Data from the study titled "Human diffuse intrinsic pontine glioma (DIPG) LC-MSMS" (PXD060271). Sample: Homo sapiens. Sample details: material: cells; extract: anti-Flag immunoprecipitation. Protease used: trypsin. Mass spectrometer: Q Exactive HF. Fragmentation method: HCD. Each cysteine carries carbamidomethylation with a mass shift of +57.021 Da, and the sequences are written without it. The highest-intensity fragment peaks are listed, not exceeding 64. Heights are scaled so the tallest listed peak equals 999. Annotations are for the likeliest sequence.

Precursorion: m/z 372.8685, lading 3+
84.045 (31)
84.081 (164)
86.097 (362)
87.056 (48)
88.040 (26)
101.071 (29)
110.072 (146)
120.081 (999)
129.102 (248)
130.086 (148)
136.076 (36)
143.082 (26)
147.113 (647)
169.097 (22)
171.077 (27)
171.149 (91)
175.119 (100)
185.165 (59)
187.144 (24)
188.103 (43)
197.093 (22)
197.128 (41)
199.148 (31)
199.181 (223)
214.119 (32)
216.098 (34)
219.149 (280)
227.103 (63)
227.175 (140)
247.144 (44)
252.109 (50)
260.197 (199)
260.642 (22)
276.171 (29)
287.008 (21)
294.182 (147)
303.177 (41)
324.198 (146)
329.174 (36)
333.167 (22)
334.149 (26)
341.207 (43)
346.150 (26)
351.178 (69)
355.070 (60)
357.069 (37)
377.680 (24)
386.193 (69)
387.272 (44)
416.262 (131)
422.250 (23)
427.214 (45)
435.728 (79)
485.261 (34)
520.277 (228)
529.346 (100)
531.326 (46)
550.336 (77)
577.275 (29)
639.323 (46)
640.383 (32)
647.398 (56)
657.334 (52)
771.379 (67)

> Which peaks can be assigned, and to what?
immonium E-H2O	84.045
immonium K-NH3	84.081
immonium N	87.056
immonium H	110.072
immonium F	120.081
y1-H2O	129.102
y1-NH3	130.086
y1	147.113
internal VN	214.119
a2	219.149
internal PE	227.103
b2	247.144
internal NH	252.109
y4++	260.642
y2-H2O	276.171
y2	294.182
y5++	329.174
internal VNH	351.178
y6-NH3++	377.680
y6++	386.193
y7-NH3++	427.214
y7++	435.728
y8++	485.261
y4	520.277
y5-H2O	639.323
y5	657.334
y6	771.379

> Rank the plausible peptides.
FVVNHPEFK (near certain)

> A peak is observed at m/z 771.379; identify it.
m/z 771.379 represents y6, namely the last 6 residues (NHPEFK), charge 1+.